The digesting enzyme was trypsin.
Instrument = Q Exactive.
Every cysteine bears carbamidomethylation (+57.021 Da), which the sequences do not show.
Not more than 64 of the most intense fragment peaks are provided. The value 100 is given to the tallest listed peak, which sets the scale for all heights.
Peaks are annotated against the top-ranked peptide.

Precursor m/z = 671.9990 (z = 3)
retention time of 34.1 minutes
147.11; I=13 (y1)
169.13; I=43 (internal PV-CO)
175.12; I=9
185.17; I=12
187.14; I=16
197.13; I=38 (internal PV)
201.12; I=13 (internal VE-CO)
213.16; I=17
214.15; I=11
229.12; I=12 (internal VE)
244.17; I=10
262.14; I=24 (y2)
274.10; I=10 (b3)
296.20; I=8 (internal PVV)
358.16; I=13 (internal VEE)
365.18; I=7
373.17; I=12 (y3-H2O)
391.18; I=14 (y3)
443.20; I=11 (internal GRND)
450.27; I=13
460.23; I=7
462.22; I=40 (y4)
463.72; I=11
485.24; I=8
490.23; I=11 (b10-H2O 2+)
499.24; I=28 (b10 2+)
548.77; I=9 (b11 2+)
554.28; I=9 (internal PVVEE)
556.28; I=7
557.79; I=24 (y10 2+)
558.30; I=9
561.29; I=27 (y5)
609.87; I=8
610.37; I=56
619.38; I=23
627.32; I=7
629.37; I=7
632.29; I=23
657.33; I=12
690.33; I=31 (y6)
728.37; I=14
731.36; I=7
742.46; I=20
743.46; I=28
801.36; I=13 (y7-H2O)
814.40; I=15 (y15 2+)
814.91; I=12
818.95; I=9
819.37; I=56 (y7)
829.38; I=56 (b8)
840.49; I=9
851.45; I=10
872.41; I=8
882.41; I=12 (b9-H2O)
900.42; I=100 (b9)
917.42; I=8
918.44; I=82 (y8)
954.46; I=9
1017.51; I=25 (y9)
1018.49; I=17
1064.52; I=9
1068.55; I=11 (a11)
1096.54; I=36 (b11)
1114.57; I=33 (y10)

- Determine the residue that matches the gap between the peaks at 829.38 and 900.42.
  It works out to 71.04, which fits alanine (A) (residue mass 71.04).

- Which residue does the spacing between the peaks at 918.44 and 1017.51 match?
  The residue mass of valine (V) is 99.07, which matches the gap of 99.07.

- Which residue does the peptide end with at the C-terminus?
  Lysine, symbol K.

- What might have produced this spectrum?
  1. GDTLGRNDAPVVEEVAEDK (99%)

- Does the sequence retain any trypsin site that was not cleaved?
  Cleavage did not occur after R6; the total is 1.

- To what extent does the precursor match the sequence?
  The calculated m/z equals 671.9956; accordingly, the error equals +5.0 ppm.

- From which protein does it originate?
  Small ribosomal subunit protein uS3 (rpsC, A0A081V0Y0, Burkholderia cepacia), residues 205 to 223; number of other genes with the same peptide: 1.

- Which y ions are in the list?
  y1, y2, y3, y4, y5, y6, y7, y8, y9, y10 and y15.